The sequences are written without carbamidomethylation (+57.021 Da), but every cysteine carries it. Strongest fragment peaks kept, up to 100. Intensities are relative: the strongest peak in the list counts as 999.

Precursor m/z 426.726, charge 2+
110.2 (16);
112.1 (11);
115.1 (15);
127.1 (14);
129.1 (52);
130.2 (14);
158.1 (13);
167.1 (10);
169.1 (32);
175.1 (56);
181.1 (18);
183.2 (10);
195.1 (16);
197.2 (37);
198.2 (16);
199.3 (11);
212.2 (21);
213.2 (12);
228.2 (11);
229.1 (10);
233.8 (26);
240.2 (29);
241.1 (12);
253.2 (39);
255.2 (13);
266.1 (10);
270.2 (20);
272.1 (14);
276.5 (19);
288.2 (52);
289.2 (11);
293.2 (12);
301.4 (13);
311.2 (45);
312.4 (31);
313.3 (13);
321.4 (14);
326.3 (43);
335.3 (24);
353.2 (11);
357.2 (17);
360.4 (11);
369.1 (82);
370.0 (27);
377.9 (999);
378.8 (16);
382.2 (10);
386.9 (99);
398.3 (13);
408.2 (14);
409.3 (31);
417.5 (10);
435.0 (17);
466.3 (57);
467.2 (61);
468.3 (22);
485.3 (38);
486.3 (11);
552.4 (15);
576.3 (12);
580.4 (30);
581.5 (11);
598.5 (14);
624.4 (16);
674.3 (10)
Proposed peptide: RAS[Phospho]AVIR
Confidence: probable, 95%
Calculated monoisotopic mass: 851.4379 Da | Intensity explained: 63% | Bond coverage: 3 of 6 | Measured neutral mass: 851.437 Da | Order not fixed by the main ion series: R1-A4
Labelled peaks: 377.9 (prec-H3PO4++) | 386.9 (y3) | 369.1 (y3-H2O) | 467.2 (b5-H3PO4) | 466.3 (b4) | 175.1 (y1) | 288.2 (y2) | 129.1 (a1) | 580.4 (b6-H3PO4) | 370.0 (y3-H2O isotope) | 468.3 (b5-H3PO4 isotope) | 270.2 (y2-H2O) | 581.5 (b6-H3PO4 isotope)

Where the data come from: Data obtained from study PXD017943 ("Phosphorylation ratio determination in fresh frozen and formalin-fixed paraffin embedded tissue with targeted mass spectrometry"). The biological source of the sample is Homo sapiens. Conditions of this sample: material: fresh frozen brain tissue; clinical group: normal brain. The experiment used Orbitrap Fusion Lumos as its mass spectrometer. The fragment scans are low resolution (about ±0.5 m/z).